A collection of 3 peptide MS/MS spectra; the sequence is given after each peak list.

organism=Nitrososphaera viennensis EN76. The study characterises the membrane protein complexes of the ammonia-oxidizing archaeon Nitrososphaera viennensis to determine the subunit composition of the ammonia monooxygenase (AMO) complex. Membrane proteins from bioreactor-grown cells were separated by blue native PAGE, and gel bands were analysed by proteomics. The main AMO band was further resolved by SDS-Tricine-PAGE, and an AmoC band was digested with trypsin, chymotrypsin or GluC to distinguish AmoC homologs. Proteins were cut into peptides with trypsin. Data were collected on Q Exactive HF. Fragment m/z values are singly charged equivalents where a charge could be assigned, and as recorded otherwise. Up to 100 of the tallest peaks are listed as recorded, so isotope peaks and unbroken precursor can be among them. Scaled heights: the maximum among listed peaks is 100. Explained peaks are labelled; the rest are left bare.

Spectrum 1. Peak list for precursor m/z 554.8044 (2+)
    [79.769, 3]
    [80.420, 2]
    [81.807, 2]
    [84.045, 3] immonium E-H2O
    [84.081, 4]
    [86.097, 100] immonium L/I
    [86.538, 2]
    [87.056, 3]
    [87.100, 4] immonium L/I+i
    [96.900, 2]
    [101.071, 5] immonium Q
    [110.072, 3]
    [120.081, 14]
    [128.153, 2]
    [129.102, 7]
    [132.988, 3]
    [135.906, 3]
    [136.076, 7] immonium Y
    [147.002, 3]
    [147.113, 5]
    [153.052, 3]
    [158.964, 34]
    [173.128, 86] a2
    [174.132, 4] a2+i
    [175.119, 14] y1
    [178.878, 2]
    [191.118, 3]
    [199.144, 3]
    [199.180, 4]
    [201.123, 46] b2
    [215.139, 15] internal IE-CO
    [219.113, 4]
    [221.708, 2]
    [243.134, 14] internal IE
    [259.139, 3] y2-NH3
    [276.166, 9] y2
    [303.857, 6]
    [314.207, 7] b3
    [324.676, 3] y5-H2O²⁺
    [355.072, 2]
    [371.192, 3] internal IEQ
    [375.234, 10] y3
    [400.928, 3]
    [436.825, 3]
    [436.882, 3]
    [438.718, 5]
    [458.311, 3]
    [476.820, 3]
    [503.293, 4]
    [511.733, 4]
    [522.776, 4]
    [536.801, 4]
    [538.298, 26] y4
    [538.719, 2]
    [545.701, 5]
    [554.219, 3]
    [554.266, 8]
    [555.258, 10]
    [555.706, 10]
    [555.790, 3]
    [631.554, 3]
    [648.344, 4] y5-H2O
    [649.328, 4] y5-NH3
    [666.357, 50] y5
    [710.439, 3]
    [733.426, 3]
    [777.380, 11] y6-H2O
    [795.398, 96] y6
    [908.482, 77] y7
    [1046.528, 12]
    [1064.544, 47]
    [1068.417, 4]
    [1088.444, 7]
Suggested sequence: SLIEQYVTR, firm

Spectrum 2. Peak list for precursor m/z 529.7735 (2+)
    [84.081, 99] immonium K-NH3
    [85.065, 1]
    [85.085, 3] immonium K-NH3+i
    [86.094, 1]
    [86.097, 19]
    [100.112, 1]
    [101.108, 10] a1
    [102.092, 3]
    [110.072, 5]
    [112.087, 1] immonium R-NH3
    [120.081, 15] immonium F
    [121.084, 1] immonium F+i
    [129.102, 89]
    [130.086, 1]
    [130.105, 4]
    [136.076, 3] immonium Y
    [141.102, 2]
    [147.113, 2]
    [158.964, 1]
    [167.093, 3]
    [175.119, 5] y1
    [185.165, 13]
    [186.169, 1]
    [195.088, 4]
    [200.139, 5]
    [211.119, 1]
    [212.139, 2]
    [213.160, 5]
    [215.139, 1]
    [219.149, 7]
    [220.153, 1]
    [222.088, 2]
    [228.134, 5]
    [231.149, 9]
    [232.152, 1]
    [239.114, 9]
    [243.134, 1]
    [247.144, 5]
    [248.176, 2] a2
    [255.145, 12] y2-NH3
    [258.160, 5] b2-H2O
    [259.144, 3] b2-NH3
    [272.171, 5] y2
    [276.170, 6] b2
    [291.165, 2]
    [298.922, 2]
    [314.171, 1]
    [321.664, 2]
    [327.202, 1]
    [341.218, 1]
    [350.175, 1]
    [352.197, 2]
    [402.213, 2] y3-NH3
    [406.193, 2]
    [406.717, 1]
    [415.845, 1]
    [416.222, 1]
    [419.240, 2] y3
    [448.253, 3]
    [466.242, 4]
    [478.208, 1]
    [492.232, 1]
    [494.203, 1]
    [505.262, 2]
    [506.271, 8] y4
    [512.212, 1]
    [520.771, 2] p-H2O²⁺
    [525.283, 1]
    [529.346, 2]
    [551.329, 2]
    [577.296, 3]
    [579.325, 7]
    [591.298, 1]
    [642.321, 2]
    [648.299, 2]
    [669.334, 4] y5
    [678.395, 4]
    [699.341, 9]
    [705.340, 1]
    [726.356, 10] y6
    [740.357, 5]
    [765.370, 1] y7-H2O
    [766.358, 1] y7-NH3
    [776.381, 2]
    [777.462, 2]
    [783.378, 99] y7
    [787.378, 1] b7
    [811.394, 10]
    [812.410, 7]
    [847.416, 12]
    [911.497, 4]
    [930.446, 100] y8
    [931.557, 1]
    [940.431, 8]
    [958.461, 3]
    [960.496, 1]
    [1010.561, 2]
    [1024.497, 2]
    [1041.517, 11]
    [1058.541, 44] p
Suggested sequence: KFGGYSFPR, firm

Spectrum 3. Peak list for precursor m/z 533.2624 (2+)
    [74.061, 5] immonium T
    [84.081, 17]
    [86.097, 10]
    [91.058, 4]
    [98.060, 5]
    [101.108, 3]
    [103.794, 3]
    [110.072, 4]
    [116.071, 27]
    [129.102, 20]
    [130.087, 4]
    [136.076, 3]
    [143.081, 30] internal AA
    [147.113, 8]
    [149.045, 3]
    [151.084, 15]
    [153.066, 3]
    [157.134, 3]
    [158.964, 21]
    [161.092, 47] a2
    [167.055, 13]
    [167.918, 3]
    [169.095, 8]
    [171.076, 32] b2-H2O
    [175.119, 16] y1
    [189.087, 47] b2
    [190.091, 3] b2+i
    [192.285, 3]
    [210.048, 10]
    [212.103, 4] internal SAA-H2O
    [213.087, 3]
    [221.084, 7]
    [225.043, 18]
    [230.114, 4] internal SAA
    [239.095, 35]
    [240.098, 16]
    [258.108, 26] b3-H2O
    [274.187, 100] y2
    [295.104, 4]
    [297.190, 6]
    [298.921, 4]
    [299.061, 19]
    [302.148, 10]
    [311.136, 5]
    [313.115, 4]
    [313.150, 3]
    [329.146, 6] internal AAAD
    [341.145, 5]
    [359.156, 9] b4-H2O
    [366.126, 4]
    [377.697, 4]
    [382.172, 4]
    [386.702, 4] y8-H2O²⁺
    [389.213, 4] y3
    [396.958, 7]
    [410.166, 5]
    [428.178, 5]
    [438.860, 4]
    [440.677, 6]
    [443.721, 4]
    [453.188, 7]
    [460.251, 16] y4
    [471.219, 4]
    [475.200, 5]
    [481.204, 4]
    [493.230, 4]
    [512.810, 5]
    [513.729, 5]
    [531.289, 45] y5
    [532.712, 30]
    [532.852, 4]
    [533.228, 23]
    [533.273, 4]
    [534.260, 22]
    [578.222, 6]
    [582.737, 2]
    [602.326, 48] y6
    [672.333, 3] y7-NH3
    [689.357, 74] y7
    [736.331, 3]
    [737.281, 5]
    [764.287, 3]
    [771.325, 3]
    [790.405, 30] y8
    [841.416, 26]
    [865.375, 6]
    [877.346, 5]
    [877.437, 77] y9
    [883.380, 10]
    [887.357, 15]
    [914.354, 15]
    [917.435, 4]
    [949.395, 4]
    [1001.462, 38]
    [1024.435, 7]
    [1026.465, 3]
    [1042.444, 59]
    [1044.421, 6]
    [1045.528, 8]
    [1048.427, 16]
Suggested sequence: STSTSAAADVR, firm